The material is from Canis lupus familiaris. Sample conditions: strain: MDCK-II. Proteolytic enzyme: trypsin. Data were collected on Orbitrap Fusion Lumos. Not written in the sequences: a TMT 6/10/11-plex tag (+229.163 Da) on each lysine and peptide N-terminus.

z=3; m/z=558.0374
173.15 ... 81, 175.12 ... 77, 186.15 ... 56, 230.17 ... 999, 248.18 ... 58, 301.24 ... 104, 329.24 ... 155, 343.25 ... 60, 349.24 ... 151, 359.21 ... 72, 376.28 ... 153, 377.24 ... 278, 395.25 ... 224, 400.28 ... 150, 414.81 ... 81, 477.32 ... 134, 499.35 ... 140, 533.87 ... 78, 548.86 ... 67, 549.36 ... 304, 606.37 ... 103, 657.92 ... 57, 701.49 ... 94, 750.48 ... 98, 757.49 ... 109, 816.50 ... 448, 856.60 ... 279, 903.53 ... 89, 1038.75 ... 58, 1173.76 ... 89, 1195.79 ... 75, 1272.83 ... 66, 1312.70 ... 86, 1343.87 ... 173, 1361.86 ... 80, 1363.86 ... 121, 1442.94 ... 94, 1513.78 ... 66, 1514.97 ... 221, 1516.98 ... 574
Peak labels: intact tag = 230.17; a1 = 301.24; b1 = 329.24; y1 = 376.28; b2 = 400.28; y2 = 477.32; b3 = 499.35; b6 2+ = 533.87; y3 = 606.37; y5 = 816.50; b4 = 856.60; y6 = 1173.76; b7 = 1195.79; y7 = 1272.83; y8 = 1343.87
Candidate: VAVKPIETK
Confidence: very high
Formula: C69[13C]12H141N14[15N]3O19 | Explained intensity: 49% | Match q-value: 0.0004 | Protein match: Proteasome activator subunit 3 interacting protein 1 (PSME3IP1, A0A8C0YW64) | Location: 136-144 | Observed mass: 1671.090 Da